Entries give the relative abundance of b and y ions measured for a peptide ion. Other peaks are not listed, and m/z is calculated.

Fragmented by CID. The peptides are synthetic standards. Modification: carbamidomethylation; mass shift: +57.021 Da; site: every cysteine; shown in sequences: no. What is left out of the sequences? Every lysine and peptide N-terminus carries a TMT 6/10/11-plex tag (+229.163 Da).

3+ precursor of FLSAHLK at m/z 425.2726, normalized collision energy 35
313.713 [35] = y3^2
349.232 [3] = y4^2
376.276 [77] = y1
377.239 [16] = b1
392.748 [3] = y5^2
393.229 [100] = b5^2
449.290 [12] = y6^2
489.360 [95] = y2
490.323 [28] = b2
577.355 [9] = b3
626.419 [3] = y3
648.392 [72] = b4
785.451 [5] = b5

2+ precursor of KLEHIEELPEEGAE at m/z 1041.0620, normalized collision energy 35
405.162 [3] = y4
587.428 [10] = b1
631.257 [64] = y6
669.395 [64] = b7^2
700.512 [5] = b2
725.937 [99] = b8^2
744.341 [14] = y7
774.464 [9] = b9^2
829.555 [20] = b3
838.985 [42] = b10^2
873.384 [2] = y8
903.506 [76] = b11^2
932.017 [43] = b12^2
966.614 [19] = b4
967.535 [76] = b13^2
1002.426 [4] = y9
1079.698 [18] = b5
1115.510 [2] = y10
1208.740 [16] = b6
1252.569 [7] = y11
1337.783 [33] = b7
1381.612 [2] = y12
1450.867 [100] = b8
1494.696 [3] = y13

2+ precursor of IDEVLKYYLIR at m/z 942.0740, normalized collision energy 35
343.254 [9] = b1
401.287 [4] = y3
458.281 [38] = b2
542.839 [3] = y6^2
564.350 [9] = y4
578.871 [8] = b6^2
587.324 [24] = b3
599.381 [11] = y7^2
648.916 [11] = y8^2
660.402 [12] = b7^2
686.392 [15] = b4
713.437 [100] = y9^2
727.414 [23] = y5
741.934 [39] = b8^2
770.950 [8] = y10^2
798.476 [55] = b9^2
799.476 [16] = b5
855.018 [36] = b10^2
1084.672 [18] = y6
1156.734 [14] = b6
1197.756 [17] = y7
1296.824 [18] = y8
1319.797 [7] = b7
1425.867 [33] = y9
1482.861 [7] = b8
1540.894 [15] = y10
1595.945 [8] = b9
1709.029 [20] = b10